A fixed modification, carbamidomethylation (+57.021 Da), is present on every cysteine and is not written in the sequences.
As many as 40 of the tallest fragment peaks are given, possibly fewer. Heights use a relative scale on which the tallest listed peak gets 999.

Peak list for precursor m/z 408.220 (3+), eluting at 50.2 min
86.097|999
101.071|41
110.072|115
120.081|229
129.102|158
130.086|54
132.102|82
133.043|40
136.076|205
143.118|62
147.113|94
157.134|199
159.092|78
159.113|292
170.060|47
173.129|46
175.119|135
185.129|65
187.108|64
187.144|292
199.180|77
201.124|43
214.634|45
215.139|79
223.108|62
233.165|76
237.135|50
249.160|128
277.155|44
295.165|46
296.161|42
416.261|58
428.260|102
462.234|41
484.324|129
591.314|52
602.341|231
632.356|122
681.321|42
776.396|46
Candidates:
- SVIFYHELSK [fairly confident, 90%]
Calculated monoisotopic mass: 1221.6394 Da
Share of listed intensity explained: 50%
Cleavages seen: 4 of 9
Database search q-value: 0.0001
Protein: Uncharacterized protein (GL50803_0016312, A8BZ88)
Measured neutral mass: 1221.638 Da
Fragment ions: 147.113 y1; 776.396 y6; 462.234 y7++; 187.108 b2; 129.102 y1-H2O; 130.086 y1-NH3; 159.113 a2; 173.129 int. LS-CO; 201.124 int. LS; 86.097 Imm-L/I; 110.072 Imm-H; 120.081 Imm-F; 136.076 Imm-Y

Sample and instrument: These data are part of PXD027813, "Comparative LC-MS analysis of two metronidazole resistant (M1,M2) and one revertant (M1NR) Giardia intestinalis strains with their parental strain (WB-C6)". Sample origin: Giardia lamblia ATCC 50803. Sample details: material: trophozoite cells; medium: TYI-S-33; strain: WB-C6; genotype: parental, metronidazole sensitive. Proteolysis: trypsin. Tandem mass spectra were obtained on Q Exactive Plus by means of HCD fragmentation.